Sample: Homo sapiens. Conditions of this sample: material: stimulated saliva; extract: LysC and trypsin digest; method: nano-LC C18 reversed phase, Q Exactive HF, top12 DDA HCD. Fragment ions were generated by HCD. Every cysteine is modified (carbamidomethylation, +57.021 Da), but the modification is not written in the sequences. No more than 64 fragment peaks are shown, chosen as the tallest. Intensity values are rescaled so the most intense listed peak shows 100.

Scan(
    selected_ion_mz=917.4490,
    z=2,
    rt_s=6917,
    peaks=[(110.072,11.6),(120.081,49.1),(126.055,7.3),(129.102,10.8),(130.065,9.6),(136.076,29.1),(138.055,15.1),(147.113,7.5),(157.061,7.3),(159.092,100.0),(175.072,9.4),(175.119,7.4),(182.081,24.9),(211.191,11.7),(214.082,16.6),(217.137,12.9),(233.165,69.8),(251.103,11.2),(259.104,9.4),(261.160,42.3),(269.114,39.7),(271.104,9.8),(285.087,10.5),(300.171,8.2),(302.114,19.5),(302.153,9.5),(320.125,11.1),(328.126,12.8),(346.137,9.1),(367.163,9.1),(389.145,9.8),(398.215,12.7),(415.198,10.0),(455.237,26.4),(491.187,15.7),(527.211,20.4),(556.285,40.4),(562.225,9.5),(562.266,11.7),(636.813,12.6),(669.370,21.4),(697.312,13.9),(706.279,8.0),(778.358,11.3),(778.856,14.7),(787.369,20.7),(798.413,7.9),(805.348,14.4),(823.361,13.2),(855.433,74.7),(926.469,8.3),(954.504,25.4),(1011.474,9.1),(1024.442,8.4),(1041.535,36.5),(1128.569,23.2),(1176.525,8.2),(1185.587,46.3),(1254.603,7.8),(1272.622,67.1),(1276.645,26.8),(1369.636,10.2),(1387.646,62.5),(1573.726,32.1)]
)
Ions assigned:
147.113	y1
398.215	y3
455.237	y4
556.285	y5
669.370	y6
798.413	y7
855.433	y8
954.504	y9
1041.535	y10
1128.569	y11
1185.587	y12
1272.622	y13
636.813	y13^2
1387.646	y14
261.160	b2
562.266	b4
1573.726	b15
787.369	b15^2
129.102	y1-H2O
1254.603	y13-H2O
1369.636	y14-H2O
778.856	y15-NH3^2
778.358	b15-H2O^2
233.165	a2
157.061	internal SS-H2O
175.072	internal SS
300.171	internal LW
302.114	internal WD
389.145	internal WDS
415.198	internal LWD
110.072	immonium H
120.081	immonium F
159.092	immonium W
ID: FLWDSGSSVGEITGHNK (confidence 0.99)
Modified residues: none; Chemical formula: C81H120N22O27; Cleavages seen: 15 of 16; Taxon: Homo sapiens; Order not fixed by the main ion series: F1-L2